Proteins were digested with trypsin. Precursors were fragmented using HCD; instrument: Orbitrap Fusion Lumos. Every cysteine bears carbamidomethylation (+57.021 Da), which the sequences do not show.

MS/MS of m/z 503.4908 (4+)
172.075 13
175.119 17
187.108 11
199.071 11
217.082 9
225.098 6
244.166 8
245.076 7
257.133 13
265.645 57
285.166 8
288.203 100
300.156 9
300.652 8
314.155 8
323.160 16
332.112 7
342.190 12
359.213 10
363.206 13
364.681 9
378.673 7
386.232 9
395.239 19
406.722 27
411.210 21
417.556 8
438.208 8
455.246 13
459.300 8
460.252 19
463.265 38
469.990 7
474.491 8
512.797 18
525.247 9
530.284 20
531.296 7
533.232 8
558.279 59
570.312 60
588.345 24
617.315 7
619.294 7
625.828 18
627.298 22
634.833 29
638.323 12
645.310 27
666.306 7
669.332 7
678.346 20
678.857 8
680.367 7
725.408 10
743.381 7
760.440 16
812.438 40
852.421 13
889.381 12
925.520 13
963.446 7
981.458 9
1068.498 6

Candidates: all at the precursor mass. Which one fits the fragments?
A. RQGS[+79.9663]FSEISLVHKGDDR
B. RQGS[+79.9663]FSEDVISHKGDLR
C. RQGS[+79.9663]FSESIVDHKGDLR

B
b and y ions matched to peaks: 6 for A, 16 for B and 11 for C.

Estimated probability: 0.98
Peak identities:
  175.119 y(1)
  288.203 y(2)
  460.252 y(4)
  588.345 y(5)
  725.408 y(6)
  363.206 y(6)++
  812.438 y(7)
  406.722 y(7)++
  925.520 y(8)
  463.265 y(8)++
  512.797 y(9)++
  570.312 y(10)++
  634.833 y(11)++
  678.346 y(12)++
  285.166 b(2)
  342.190 b(3)
  625.828 y(11)-H2O++
  411.210 b(4)-H3PO4
  558.279 b(5)-H3PO4
  645.310 b(6)-H3PO4
  323.160 b(6)-H3PO4++
  889.381 b(8)-H3PO4
  199.071 int SE-H2O
  217.082 int SE
  225.098 int SH
  245.076 int ED
  438.208 int HKGD